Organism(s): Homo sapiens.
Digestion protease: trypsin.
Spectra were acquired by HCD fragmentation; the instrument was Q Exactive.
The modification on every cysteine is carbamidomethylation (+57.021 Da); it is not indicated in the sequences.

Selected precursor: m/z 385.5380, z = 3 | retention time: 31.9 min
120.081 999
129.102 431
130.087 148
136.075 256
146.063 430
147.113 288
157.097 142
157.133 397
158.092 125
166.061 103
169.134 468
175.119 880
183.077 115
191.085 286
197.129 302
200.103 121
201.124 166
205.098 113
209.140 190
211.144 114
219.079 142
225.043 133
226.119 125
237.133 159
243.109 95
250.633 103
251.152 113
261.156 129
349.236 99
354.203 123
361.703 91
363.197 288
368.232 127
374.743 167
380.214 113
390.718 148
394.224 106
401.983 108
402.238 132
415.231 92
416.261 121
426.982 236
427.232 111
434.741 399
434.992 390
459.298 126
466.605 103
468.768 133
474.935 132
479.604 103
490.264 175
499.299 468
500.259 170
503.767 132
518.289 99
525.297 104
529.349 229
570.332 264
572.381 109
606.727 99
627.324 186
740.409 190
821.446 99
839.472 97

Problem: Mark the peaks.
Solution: y1 +K at 147.113, y2 +N at 261.156, y4 +TQ at 490.264, y5 +H at 627.324, y6 +L at 740.409, y7 +V at 839.472, y8^2 +P at 468.768, b2 +MS at 219.079, y1-H2O at 129.102, y1-NH3 at 130.087, y6-H2O^2 at 361.703, y9-NH3^2 at 503.767, a2 at 191.085

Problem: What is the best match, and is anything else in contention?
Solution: MSPVLHTQNK
Confidence: almost certain

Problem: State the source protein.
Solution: Nuclear pore membrane glycoprotein 210 (NUP210, Q8TEM1), residues 1381 to 1390.